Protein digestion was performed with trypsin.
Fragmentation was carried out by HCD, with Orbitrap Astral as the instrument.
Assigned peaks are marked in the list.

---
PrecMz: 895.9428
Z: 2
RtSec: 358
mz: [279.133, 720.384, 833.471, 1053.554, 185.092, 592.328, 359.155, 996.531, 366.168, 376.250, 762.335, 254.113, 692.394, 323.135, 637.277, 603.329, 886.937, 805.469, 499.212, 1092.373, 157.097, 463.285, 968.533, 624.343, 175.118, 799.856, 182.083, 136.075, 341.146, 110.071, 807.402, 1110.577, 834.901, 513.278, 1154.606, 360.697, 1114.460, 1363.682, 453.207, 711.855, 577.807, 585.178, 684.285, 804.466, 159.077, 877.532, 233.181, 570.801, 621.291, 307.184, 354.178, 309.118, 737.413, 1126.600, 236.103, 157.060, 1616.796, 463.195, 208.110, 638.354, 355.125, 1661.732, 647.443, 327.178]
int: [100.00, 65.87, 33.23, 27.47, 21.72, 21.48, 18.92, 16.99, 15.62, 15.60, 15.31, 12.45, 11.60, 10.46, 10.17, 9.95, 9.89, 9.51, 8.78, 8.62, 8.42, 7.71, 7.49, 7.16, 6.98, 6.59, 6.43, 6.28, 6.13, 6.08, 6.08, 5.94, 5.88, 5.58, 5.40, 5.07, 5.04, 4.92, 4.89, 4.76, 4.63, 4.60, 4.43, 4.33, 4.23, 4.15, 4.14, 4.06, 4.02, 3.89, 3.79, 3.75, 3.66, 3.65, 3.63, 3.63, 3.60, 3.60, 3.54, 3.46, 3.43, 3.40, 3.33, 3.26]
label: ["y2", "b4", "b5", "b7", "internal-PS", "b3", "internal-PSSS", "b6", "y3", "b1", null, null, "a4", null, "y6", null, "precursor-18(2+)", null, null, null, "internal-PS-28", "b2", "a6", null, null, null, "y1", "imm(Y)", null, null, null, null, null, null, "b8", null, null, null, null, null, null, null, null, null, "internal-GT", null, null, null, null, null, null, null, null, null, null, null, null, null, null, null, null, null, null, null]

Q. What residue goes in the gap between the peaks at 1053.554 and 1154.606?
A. The difference is 101.052, which corresponds to threonine (T), residue mass 101.048.

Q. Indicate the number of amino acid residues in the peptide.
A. Residues: 14.

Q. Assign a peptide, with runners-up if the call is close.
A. [TMTpro]-ASEQIYGTPSSSPY (99%)

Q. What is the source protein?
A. Dynactin subunit 1 (DCTN1, Q14203), residues 873 to 886.

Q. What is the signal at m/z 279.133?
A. The annotation at m/z 279.133 is y2, which stands for the last 2 residues (PY), charge 1+.

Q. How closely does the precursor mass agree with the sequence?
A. The computed m/z is 895.9420; the error is therefore +0.9 ppm.

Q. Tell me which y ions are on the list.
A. y1, y2, y3 and y6.